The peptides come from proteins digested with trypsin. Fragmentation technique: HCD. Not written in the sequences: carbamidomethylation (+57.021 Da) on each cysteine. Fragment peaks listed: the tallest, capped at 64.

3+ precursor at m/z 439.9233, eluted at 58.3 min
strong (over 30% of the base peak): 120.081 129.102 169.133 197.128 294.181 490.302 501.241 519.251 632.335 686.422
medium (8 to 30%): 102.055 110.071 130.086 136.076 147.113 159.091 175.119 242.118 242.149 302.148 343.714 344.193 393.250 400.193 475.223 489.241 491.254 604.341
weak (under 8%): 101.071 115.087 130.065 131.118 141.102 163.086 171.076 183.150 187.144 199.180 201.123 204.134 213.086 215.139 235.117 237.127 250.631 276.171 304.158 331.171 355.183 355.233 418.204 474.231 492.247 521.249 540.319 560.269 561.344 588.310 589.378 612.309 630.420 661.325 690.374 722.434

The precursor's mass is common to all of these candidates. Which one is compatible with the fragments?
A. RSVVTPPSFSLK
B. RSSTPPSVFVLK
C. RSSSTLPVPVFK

Answer: C

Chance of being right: 99%
Fragment annotation: 120.08 is immonium F, 129.10 is y(1)-H2O+, 130.09 is y(1)-NH3+, 147.11 is y(1)+, 187.14 is internal TL-CO, 197.13 is y(3)++, 215.14 is internal TL, 276.17 is y(2)-H2O+, 294.18 is y(2)+, 331.17 is b(3)+, 343.71 is y(6)++, 393.25 is y(3)+, 400.19 is b(4)-H2O+, 418.20 is b(4)+, 490.30 is y(4)+, 491.25 is a(5)+, 501.24 is b(5)-H2O+, 519.25 is b(5)+, 540.32 is internal PVPVF, 604.34 is a(6)+, 632.34 is b(6)+, 686.42 is y(6)+